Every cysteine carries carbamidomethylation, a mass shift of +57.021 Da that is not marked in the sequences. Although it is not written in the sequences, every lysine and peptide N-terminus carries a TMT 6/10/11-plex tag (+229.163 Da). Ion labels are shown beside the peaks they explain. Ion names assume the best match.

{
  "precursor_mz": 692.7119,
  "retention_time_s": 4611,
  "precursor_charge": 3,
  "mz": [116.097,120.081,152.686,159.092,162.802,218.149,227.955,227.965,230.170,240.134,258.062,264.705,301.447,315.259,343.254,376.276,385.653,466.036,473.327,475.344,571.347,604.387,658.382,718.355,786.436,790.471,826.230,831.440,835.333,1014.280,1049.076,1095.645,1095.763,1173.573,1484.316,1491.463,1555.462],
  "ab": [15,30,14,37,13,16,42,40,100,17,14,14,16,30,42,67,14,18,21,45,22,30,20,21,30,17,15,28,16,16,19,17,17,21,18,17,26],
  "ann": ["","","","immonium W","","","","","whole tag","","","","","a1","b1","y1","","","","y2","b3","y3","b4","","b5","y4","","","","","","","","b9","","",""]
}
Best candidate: LPMSQQSDGIWEVK - 0.99
Modifications: only the fixed ones; Monoisotopic mass: 2075.1127 Da; Precursor mass error: +0.6 ppm; Bond coverage: 9 of 13; Organism: Drosophila melanogaster; Observed mass: 2075.114 Da; Stretches of unproven order: P2-M3, Q6-G9

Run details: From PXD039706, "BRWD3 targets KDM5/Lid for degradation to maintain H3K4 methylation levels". Derived from Drosophila melanogaster. Experimental condition: material: embryos; time: 18-24 h after egg laying; extract: anti-HA immunoprecipitation; mixed conditions: BRWD3-HA IP and Oregon-R control IP, 3 replicates each. The protein sample was treated with trypsin for digestion. Instrument: Orbitrap Fusion, HCD.